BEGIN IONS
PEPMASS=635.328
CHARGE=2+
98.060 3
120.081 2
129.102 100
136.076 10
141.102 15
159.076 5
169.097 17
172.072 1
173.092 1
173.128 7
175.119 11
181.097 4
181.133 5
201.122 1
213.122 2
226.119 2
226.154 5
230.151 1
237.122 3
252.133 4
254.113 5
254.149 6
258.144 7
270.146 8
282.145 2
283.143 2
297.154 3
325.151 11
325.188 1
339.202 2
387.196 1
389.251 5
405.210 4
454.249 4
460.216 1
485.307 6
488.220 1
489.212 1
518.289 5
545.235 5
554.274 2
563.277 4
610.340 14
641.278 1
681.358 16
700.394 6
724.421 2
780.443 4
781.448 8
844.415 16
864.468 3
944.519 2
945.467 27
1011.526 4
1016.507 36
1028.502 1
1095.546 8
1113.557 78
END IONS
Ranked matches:
1. [Carbamidomethyl]-VPATYYETLR	85%
2. something unlisted	15%
Elemental formula: C58H88N14O18
Calculated monoisotopic mass: 1268.6401 Da
Bond coverage: 8 of 9
Precursor neutral mass: 1268.641 Da
Order taken from the database: T8-L9
Identified fragments:
- a_1, 129.102
- imm Y, 136.076
- PA-CO internal, 141.102
- PA internal, 169.097
- AT internal, 173.092
- y_1, 175.119
- a_2, 226.154
- PAT-H2O internal, 252.133
- b_2, 254.149
- PAT internal, 270.146
- b_3, 325.188
- y_3, 389.251
- y_4, 518.289
- y_5, 681.358
- y_6, 844.415
- y_7, 945.467
- y_8, 1016.507
- b_9, 1095.546
- y_9, 1113.557

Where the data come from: The biological source of the sample is Verticillium dahliae JR2. The study tests whether the clock proteins Frq and Frh of the plant pathogenic fungus Verticillium dahliae form a complex, and whether this depends on arginine 806 of Frh. GFP pull-downs from strains expressing Frh-GFP or Frh(R806H)-GFP were compared with a wild-type control carrying free GFP, in three biological replicates. Sample conditions: strain: JR2; material: mycelium; medium: simulated xylem medium; time: 2 days; extract: GFP pull-down eluate. Digest: trypsin. The mass spectrometer was Q Exactive HF. Fragments with a clear isotope pattern were recalculated as singly charged ions.